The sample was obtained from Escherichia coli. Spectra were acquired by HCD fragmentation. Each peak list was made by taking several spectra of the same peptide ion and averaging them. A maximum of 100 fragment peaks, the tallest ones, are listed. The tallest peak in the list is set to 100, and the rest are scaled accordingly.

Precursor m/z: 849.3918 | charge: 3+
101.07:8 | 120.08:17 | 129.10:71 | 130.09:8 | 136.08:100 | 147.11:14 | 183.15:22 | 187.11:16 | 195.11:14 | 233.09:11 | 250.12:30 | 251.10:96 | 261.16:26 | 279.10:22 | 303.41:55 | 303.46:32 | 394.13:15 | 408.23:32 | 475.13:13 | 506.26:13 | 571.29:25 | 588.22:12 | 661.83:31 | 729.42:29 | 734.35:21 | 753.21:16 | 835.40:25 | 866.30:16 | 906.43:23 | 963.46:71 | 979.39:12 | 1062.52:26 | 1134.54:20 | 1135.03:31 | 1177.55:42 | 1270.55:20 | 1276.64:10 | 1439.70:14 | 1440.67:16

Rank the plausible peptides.
N(deam)YDDEDILKYVDVGATYYFNK
Probability correct: 99%

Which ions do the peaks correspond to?
120.08 (immonium F), 129.10 (y1-H2O), 130.09 (y1-NH3), 136.08 (immonium Y), 147.11 (y1), 251.10 (a2), 261.16 (y2), 279.10 (b2), 394.13 (b3), 408.23 (y3), 475.13 (internal DDED), 506.26 (internal KYVD), 571.29 (y4), 734.35 (y5), 753.21 (b6), 835.40 (y6), 866.30 (b7), 906.43 (y7), 963.46 (y8), 979.39 (b8), 1062.52 (y9), 1134.54 (y19++), 1135.03 (y19++ M+1), 1177.55 (y10), 1270.55 (b10), 1439.70 (y12)

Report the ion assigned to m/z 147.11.
Ion: y1. m/z: 147.11. Corresponds to the last residue (K), charge 1+.

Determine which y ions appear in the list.
y1, y2, y3, y4, y5, y6, y7, y8, y9, y10, y12 and y19.